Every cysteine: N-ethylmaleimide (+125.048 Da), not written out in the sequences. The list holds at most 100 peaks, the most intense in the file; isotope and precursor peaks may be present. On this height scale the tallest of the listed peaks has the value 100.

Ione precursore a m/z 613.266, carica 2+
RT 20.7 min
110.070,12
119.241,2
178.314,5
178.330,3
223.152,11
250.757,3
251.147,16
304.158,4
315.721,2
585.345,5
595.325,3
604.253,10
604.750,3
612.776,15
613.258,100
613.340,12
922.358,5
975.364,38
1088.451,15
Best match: HLGQECEER
Confidence: highly likely
PTMs: only the fixed ones
Monoisotopic mass: 1224.5193 Da
Explained intensity: 29%
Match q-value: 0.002
Measured neutral mass: 1224.517 Da
Order not shown by the fragments: G3-E7, E8-R9
Assigned peaks:
Imm-H	110.07
a2	223.15
b2	251.15
y2	304.16
precursor-H2O²⁺	604.25
precursor-H2O²⁺ isotope	604.75
b7	922.36
y8	1088.45

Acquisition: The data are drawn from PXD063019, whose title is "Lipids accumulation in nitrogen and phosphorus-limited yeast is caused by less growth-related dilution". The study's record names Yarrowia lipolytica and Rhodotorula toruloides. Sample conditions: strain: IFO0880; material: cells; method: label-free data-dependent acquisition, Orbitrap Fusion Lumos. The proteins underwent trypsin digestion. Ions fragmented via HCD.